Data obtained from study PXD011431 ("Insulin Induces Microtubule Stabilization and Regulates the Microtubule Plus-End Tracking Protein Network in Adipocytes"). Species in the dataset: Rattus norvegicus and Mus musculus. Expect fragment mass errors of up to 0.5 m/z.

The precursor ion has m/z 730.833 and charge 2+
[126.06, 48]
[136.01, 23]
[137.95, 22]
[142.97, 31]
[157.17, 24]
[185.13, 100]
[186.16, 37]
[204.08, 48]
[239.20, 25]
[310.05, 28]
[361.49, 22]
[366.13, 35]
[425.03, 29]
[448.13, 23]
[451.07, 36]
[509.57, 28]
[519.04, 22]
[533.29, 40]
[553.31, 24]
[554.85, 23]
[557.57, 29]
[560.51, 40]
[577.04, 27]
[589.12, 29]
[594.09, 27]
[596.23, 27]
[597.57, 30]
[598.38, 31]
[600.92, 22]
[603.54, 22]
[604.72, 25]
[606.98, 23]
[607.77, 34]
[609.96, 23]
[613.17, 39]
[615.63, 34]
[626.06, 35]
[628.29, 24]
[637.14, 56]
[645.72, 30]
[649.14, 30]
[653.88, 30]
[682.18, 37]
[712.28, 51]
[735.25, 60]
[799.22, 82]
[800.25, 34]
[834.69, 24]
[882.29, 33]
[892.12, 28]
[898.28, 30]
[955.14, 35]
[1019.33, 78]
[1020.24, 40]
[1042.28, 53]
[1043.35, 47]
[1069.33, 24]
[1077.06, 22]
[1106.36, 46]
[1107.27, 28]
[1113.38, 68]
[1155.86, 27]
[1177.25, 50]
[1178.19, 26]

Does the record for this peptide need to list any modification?
Yes - oxidation on M10.

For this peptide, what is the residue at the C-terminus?
Lysine, K.

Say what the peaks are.
mz,ion
712.28,y6
799.22,y7 +S
1019.33,y9 +GY
1106.36,y10 +S
1177.25,y11 +A
589.12,y11^2
185.13,b2 +LA
157.17,a2
136.01,imm Y
800.25,y7 M+1
1020.24,y9 M+1
1107.27,y10 M+1
1178.19,y11 M+1

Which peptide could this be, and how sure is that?
LAVASGYSDM[Oxidation]TDSK 0.99

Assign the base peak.
The peak at m/z 185.13 belongs to b2, i.e. the first 2 residues (LA), charge 1+.

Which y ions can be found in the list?
y6, y7, y9, y10 and y11.